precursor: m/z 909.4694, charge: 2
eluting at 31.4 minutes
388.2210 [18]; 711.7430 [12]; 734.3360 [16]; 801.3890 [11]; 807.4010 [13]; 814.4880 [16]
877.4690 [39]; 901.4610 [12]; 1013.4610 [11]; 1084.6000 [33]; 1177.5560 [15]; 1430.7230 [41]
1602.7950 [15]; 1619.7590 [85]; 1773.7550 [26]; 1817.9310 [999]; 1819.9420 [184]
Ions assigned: 388.2210 (y4) | 1084.6000 (y10) | 734.3360 (b6) | 1430.7230 (b12) | 877.4690 (precursor-CH4SO(2+)) | 1817.9310 (precursor)
Candidate: M[+15.9949]KLTEDPEKQTLPGSK
Confidence in the match: 60%
Measured neutral mass: 1816.924 Da

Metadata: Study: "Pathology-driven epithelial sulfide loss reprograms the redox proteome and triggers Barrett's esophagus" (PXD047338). Species: Homo sapiens. The sample: material: esophageal biopsy. The proteins were cleaved with trypsin. MS used: timsTOF Pro 2.